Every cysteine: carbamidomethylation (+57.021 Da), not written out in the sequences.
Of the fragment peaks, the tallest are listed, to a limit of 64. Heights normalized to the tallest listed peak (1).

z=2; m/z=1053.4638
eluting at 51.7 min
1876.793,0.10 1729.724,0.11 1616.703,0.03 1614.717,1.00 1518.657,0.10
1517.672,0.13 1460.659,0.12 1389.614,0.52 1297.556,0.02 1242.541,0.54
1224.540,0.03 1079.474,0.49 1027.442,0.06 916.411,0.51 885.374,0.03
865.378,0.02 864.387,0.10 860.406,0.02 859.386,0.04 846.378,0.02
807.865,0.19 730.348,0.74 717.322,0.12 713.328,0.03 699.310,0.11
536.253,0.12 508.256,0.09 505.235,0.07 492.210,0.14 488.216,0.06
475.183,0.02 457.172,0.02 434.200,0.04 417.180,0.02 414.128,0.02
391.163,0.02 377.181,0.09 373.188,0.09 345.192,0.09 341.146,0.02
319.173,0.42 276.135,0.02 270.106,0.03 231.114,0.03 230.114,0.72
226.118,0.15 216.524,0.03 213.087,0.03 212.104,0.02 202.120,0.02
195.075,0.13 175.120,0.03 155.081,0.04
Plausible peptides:
1. TQFDPGAYYFGEPQADGSR [65%]
2. TQFDPGAYFYGEPQADGSR [30%]
The order of two neighbouring residues is in doubt.
Neutral mass: 2104.913 Da
What each peak is for the leading candidate:
m/z 155.081: int PG
m/z 175.120: y1
m/z 202.120: a2
m/z 212.104: b2-H2O
m/z 213.087: b2-NH3
m/z 226.118: int PQ
m/z 230.114: b2
m/z 276.135: int QF
m/z 319.173: y3
m/z 341.146: int DPGA
m/z 377.181: b3
m/z 391.163: int QFD
m/z 417.180: y4-NH3
m/z 434.200: y4
m/z 475.183: b4-NH3
m/z 488.216: y5-NH3
m/z 492.210: b4
m/z 505.235: y5
m/z 699.310: b7-H2O
m/z 713.328: y7-NH3
m/z 717.322: b7
m/z 730.348: y7
m/z 807.865: y15++
m/z 859.386: y8
m/z 865.378: y16++
m/z 916.411: y9
m/z 1389.614: y12
m/z 1460.659: y13
m/z 1517.672: y14
m/z 1614.717: y15
m/z 1729.724: y16
m/z 1876.793: y17

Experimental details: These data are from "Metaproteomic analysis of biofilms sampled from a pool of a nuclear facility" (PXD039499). Biofilms were scraped from the walls of a nuclear facility storage pool at four locations. Each sample was analysed once by metaproteomics to identify taxa and compare the functions of the two main genera. Sample details: organism: biofilm bacterial community (Sphingomonas, Caulobacter, Acidovorax); material: biofilm scraped from pool wall; setting: storage pool for radioactive materials in a nuclear facility. Proteins were proteolysed with trypsin. The spectra were recorded on Q Exactive HF.